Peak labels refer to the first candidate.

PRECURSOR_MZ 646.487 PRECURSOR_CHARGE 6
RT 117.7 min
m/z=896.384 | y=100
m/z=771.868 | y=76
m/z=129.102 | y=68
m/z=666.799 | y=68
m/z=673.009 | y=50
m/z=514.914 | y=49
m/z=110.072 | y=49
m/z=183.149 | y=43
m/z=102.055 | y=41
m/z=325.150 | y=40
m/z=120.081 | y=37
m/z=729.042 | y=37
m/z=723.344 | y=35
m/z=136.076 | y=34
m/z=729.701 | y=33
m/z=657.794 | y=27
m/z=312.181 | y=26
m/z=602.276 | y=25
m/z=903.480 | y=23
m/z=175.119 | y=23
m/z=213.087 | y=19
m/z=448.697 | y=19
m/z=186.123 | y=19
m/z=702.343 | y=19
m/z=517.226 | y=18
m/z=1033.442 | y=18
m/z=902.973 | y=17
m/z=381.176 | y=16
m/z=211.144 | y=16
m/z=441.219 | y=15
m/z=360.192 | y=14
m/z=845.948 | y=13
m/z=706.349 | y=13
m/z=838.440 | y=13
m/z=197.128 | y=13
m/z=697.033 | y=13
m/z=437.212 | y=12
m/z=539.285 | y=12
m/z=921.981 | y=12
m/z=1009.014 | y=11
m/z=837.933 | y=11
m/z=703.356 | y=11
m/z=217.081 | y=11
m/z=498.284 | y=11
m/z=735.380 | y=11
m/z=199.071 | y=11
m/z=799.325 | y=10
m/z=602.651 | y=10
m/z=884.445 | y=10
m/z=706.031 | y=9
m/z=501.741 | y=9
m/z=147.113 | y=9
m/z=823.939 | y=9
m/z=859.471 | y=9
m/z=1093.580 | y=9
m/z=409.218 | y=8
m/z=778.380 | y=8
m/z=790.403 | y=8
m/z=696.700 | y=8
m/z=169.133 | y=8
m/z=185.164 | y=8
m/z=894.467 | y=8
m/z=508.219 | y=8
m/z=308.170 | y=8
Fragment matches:
102.055: immonium E
110.072: immonium H
120.081: immonium F
136.076: immonium Y
169.133: int. PV-CO
175.119: y1
183.149: int. LP-CO
186.123: int. GK
197.128: int. PV
199.071: int. SE-H2O
211.144: int. LP
213.087: int. PD
217.081: int. SE
308.170: int. GLH
312.181: y2
325.150: b3-H2O
360.192: int. PVY
409.218: int. LHAS
437.212: int. EGLH
441.219: y3
448.697: y7++
508.219: y8-H2O++
514.914: y13+++
517.226: y8++
539.285: b5
602.276: y10++
657.794: y11-H2O++
666.799: y11++
673.009: b18+++
702.343: b6
706.031: b19+++
723.344: y12++
771.868: y13++
799.325: y6
823.939: b14++
884.445: b8-H2O
894.467: b16-NH3++
896.384: y7
902.973: b16++
903.480: b16++ isotope
1009.014: b18++
1033.442: y8
Hits:
1. [+27.9949]-EGKPVYISLPHFLHASPDVSEPIEGLHPNEDEHR, probability 55%
2. EGK[+27.9949]PVYISLPHFLHASPDVSEPIEGLHPNEDEHR, probability 35%
The doubt is over which residue is modified.
Protein match: Platelet glycoprotein 4 (Cd36, Q08857)
Location: 335-368
Taxon: Mus musculus
Measured neutral mass: 3872.878 Da

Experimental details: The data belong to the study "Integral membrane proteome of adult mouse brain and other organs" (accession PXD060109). Source species: Mus musculus. The protease here was trypsin.